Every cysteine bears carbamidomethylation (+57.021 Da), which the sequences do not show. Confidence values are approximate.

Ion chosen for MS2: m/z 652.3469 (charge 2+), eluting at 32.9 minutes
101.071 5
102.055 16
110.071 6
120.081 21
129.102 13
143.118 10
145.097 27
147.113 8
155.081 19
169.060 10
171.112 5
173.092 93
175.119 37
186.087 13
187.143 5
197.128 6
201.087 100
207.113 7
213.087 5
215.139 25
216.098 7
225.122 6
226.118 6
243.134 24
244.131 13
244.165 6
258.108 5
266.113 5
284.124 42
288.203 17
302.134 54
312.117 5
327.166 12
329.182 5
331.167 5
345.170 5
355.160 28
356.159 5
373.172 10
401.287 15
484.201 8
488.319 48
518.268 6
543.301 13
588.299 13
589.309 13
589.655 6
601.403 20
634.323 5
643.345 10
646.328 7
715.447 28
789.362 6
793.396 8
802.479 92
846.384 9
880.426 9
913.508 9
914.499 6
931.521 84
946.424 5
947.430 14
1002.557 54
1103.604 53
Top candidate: AETAESNLSLIR
Confidence: high
Formula: C54H94N16O21
Theoretical neutral mass: 1302.6779 Da
Mass error: +1.0 ppm
Bond coverage: 10 of 11
Order taken from the database: A1-E2
Fragment annotation: imm E = 102.055, a2 = 173.092, y1 = 175.119, b2 = 201.087, b3-H2O = 284.124, y2 = 288.203, b3 = 302.134, b4-H2O = 355.160, b4 = 373.172, y3 = 401.287, b5-H2O = 484.201, y4 = 488.319, y10-H2O 2+ = 543.301, y5 = 601.403, p-H2O 2+ = 643.345, y6 = 715.447, y7 = 802.479, y8-H2O = 913.508, y8-NH3 = 914.499, y8 = 931.521, y9 = 1002.557, y10 = 1103.604
Likely also present: LTKDEVDQFSFQSQQR (3+), giving b2 = 215.139, y4 = 518.268, y5 = 646.328, y6 = 793.396, y7 = 880.426

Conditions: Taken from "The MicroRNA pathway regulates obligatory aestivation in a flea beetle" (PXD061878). Derived from Psylliodes chrysocephalus. Sample details: material: whole body, adult females (pool of 4). Digestion: trypsin. Instrument used: Q Exactive. Fragmentation used: HCD.